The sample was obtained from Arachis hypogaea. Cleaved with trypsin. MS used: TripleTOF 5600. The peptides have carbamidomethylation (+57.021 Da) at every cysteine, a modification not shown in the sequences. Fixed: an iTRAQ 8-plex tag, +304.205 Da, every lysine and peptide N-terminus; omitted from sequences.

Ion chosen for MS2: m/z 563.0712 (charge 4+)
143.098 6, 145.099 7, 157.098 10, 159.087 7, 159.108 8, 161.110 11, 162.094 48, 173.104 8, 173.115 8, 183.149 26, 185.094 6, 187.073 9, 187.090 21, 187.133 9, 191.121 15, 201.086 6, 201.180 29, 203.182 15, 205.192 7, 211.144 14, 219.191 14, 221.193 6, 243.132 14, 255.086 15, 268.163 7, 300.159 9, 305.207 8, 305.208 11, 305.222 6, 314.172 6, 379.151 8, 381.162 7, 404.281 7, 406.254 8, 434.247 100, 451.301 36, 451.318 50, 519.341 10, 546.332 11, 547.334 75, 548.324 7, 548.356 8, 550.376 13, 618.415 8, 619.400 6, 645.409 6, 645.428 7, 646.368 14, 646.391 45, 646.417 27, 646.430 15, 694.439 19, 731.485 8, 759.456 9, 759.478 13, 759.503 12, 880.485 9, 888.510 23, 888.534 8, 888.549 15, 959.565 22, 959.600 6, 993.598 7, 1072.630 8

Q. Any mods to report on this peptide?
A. No, none to report.

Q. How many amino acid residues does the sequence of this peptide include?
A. Length: 16 residues.

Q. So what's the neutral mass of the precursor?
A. Multiplying (m/z − 1.00728) by 4 gives a neutral mass of 2248.256 Da.

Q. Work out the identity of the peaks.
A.
451.318	y1+
550.376	y2+
694.439	y4+
993.598	y7+
434.247	b1+
547.334	b2+
646.417	b3+
759.503	b4+
888.534	b5+
959.565	b6+
619.400	y3-H2O+
1072.630	y8-H2O+
406.254	a1+
519.341	a2+
618.415	a3+
268.163	PLG internal
314.172	LEA internal

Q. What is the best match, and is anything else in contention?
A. EIVLEALSPLGEGSVK
Confidence in the match: near certain, 99%

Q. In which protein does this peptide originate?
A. Aminotransferase class I/classII large domain-containing protein (Ahy_B09g094760, A0A444XCE4), residues 332 to 347; it is shared, with other genes numbering 1.